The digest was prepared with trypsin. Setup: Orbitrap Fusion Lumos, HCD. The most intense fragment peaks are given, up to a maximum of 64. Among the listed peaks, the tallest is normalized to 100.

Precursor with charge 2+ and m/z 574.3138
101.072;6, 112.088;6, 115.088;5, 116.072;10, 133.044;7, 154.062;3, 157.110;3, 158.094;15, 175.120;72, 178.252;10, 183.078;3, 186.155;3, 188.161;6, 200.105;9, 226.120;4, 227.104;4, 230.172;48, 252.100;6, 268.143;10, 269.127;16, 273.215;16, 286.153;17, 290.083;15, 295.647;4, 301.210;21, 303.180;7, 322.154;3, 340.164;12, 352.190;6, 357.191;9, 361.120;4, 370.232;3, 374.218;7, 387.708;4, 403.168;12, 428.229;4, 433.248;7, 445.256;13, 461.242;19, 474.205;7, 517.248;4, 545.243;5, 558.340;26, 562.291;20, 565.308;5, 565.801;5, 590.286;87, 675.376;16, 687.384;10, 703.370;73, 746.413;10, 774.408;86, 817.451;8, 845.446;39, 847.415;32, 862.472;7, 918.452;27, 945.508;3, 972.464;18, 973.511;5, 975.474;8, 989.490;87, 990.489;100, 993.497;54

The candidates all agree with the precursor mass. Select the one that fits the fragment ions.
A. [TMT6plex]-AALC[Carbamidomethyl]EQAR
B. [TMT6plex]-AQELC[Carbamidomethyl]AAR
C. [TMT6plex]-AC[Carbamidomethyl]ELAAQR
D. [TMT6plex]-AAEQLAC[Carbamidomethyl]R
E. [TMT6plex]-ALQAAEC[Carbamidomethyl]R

(C)
Matched b and y ions stand at 6 for A, 4 for B, 14 for C, 4 for D and 4 for E.

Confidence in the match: very strong, 99%
Fragment assignments:
m/z 590.286: b3
m/z 774.408: b5
m/z 703.370: b4
m/z 175.120: y1
m/z 230.172: whole tag
m/z 845.446: b6
m/z 847.415: y7
m/z 558.340: y5
m/z 301.210: b1
m/z 562.291: a3
m/z 461.242: b2
m/z 286.153: y2-NH3
m/z 675.376: a4
m/z 273.215: a1
m/z 290.083: internal C[Carbamidomethyl]E
m/z 158.094: y1-NH3
m/z 445.256: y4
m/z 403.168: internal C[Carbamidomethyl]EL
m/z 746.413: a5
m/z 687.384: y6
m/z 200.105: internal AQ
m/z 357.191: y3-NH3
m/z 817.451: a6
m/z 133.044: immonium C(cam)
m/z 303.180: y2
m/z 374.218: y3
m/z 433.248: a2
m/z 474.205: internal C[Carbamidomethyl]ELA
m/z 101.072: immonium Q
m/z 112.088: immonium R-NH3
m/z 973.511: b7
m/z 565.801: precursor-NH3++
m/z 565.308: precursor-H2O++
m/z 428.229: y4-NH3
m/z 945.508: a7
m/z 157.110: y1-H2O